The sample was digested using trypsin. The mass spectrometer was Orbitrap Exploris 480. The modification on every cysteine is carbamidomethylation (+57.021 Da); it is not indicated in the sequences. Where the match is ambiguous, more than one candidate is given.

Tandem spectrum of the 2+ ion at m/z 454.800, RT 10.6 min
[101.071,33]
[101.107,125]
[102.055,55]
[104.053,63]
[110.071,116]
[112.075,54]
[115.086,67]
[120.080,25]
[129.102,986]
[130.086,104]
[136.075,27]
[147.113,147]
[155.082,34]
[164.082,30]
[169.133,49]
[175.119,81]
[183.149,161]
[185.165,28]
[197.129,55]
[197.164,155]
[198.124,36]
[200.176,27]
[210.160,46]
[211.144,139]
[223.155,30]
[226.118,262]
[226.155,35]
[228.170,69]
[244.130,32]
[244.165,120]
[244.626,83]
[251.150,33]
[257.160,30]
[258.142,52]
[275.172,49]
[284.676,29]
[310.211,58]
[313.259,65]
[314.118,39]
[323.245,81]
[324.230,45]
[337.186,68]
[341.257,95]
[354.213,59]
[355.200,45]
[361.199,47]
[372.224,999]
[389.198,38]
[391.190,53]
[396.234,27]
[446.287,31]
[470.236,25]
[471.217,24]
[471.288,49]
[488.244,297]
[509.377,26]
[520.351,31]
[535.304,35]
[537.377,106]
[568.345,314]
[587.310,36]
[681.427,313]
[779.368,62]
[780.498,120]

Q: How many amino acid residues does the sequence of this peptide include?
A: Residues: 8.

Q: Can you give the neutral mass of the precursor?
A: Mass (neutral) 907.585 Da, computed as (m/z − 1.00728) × 2.

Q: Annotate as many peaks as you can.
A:
147.113: y1
244.165: y2
568.345: y5
284.676: y5^2
681.427: y6
780.498: y7
228.170: b2
341.257: b3
129.102: y1-18
130.086: y1-17
210.160: b2-18
211.144: b2-17
323.245: b3-18
324.230: b3-17
226.155: b4-18^2
101.107: a1
200.176: a2
313.259: a3
446.287: p-17^2
101.071: imm(Q)

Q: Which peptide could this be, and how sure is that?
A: KVIQVPPK
How sure: probable, 95%